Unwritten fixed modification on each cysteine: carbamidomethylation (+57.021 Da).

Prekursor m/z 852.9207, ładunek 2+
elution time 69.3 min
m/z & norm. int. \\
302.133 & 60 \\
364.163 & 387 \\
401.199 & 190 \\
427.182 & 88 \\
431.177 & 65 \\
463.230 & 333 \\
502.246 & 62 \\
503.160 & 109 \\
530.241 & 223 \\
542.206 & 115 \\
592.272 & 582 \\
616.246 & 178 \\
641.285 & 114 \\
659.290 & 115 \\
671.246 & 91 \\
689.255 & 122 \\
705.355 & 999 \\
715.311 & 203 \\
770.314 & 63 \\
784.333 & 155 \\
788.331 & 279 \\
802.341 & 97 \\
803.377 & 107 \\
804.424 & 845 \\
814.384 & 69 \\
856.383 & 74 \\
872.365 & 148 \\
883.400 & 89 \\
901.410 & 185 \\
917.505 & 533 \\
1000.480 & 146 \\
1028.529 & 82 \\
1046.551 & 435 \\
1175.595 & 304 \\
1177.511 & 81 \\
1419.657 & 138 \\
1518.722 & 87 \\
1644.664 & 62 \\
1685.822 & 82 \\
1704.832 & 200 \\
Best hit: VSVDEEELVIEVCGK
Estimated confidence: 0.99
Other possibilities: nothing close
Mods: only the fixed ones
Elemental formula: C72H121N17O28S
Theoretical neutral mass: 1703.8288 Da
Explained intensity: 80%
Bonds covered: 12 of 14
Neutral mass: 1703.827 Da
Matched peaks: 364.163 -> y3 | 463.230 -> y4 | 592.272 -> y5 | 705.355 -> y6 | 804.424 -> y7 | 917.505 -> y8 | 1046.551 -> y9 | 1175.595 -> y10 | 1419.657 -> y12 | 1518.722 -> y13 | 803.377 -> y14(2+) | 401.199 -> b4 | 530.241 -> b5 | 659.290 -> b6 | 788.331 -> b7 | 901.410 -> b8 | 1000.480 -> b9 | 1028.529 -> y9-18 | 770.314 -> b7-18 | 883.400 -> b8-18 | 502.246 -> a5 | 1704.832 -> prec | 302.133 -> SVD internal | 431.177 -> SVDE internal | 503.160 -> DEEE internal

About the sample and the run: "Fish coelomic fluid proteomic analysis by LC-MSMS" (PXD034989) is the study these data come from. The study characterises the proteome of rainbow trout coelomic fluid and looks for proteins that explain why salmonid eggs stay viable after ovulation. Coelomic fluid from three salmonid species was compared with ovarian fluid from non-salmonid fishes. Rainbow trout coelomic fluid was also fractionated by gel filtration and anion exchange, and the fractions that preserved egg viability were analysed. Digested with trypsin. The experiment used timsTOF Pro as its mass spectrometer.